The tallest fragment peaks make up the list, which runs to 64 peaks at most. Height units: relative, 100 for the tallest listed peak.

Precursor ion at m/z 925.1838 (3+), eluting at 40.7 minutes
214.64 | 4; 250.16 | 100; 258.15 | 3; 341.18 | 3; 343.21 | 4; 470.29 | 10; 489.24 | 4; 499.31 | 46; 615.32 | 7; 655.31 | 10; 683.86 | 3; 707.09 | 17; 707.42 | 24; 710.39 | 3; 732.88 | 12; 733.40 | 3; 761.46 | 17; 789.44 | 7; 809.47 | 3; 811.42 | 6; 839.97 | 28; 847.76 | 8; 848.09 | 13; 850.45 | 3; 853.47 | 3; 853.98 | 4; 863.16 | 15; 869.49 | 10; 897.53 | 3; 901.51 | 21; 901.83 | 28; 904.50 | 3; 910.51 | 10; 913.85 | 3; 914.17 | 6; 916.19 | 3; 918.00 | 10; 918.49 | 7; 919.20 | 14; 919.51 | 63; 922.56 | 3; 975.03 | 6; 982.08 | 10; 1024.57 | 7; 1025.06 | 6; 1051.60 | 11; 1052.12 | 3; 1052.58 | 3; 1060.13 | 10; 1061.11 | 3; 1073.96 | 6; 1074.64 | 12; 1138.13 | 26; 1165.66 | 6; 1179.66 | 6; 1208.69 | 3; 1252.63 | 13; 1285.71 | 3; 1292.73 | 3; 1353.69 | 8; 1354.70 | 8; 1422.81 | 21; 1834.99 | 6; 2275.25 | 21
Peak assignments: [(343.21, "y3"), (499.31, "y4"), (250.16, "y4^2"), (470.29, "y8^2"), (761.46, "y13^2"), (869.49, "y15^2"), (982.08, "y17^2"), (1060.13, "y18^2"), (901.51, "y24^3"), (341.18, "b4"), (655.31, "b7"), (811.42, "b8"), (1252.63, "b12"), (732.88, "b14^2"), (789.44, "b15^2"), (853.47, "b16^2"), (1834.99, "b17"), (918.00, "b17^2"), (2275.25, "b21"), (1138.13, "b21^2"), (710.39, "y6-NH3"), (809.47, "y7-NH3"), (922.56, "y8-NH3"), (1051.60, "y9-NH3"), (1179.66, "y10-NH3"), (1292.73, "y11-NH3"), (1208.69, "y21-NH3^2"), (1285.71, "b23-NH3^2"), (919.20, "precursor-H2O^3"), (919.51, "precursor-NH3^3")]
Potential peptides:
#1 APTAAQDRPKTDIVIQEIVIDRRPA | 0.90
Mods: none
Formula: C120H205N37O38
Calculated monoisotopic mass: 2772.5246 Da
Precursor mass error: +1.8 ppm
Share of listed intensity explained: 61%
Bond coverage: 12 of 24
Measured neutral mass: 2772.530 Da
Order not fixed by the main ion series: P2-A4, A5-D7, P9-K10, T11-D12, I13-V14, I18-D21, R23-A25

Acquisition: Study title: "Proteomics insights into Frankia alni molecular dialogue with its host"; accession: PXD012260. In terms of species, the sample is from Frankia alni ACN14a. Sample details: strain: ACN14a. The sample was digested using trypsin. Note that the instrument was Q Exactive.